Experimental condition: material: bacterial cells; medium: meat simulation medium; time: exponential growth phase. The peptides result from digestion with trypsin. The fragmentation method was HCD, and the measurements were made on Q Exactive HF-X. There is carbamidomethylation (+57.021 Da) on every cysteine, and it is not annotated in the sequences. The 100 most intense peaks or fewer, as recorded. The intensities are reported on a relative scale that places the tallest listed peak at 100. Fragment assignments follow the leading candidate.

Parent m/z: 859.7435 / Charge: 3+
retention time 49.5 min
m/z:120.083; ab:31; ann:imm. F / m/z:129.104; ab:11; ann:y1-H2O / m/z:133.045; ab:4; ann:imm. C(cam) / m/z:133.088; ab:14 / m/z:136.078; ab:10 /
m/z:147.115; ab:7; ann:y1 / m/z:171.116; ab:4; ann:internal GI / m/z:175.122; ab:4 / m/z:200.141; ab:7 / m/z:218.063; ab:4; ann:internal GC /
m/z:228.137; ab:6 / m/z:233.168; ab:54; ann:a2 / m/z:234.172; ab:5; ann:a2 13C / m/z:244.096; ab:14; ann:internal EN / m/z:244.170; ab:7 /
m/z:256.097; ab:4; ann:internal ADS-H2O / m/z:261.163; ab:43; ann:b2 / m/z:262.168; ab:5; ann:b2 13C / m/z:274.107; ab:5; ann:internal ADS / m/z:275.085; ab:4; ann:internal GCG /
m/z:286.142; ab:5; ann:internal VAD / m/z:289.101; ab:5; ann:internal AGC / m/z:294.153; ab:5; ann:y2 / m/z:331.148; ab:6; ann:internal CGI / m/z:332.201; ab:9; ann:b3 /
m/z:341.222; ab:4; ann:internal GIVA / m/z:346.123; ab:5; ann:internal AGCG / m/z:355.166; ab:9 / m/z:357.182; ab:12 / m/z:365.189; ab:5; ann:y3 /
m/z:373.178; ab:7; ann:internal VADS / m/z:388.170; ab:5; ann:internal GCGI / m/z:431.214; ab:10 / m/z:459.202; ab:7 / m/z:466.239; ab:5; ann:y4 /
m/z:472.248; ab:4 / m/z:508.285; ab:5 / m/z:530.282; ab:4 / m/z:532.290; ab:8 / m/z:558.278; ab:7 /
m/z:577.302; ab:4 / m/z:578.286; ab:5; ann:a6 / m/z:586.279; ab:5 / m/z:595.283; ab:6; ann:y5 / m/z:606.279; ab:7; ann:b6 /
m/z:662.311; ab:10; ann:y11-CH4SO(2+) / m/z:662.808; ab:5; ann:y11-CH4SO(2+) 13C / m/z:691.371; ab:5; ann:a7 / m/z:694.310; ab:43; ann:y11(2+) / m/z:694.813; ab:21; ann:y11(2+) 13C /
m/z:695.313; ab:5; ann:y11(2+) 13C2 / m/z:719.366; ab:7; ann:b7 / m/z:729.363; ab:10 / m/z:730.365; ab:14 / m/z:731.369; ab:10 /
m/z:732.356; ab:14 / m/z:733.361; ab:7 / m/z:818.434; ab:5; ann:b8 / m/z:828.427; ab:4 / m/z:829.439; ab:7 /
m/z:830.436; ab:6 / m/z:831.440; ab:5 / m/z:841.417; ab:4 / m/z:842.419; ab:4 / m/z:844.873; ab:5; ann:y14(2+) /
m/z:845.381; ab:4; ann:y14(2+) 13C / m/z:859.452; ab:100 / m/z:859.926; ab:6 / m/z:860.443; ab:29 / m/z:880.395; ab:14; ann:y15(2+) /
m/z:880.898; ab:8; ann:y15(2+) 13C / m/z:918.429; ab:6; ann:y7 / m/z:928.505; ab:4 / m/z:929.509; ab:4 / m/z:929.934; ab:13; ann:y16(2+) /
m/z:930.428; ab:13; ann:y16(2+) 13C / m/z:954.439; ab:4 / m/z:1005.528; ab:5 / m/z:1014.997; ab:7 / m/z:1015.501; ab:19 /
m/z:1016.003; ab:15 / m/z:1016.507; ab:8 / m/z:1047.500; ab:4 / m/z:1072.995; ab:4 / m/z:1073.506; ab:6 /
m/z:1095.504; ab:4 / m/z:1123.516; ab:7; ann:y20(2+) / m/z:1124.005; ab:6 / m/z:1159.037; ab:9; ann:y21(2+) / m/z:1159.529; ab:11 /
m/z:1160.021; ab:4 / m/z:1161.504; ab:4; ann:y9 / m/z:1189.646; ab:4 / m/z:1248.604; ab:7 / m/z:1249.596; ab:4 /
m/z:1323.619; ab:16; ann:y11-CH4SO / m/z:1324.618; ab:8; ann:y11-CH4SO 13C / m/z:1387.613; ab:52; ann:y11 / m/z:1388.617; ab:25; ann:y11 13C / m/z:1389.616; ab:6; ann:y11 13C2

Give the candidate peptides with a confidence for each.
LFAGCGIVADSVPENEWHETAM[Oxidation]K
Match confidence: confident

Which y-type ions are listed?
y1, y2, y3, y4, y5, y7, y9, y11, y14, y15, y16, y20 and y21.

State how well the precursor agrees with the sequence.
We calculate m/z 859.7298, so the error is +15.9 ppm.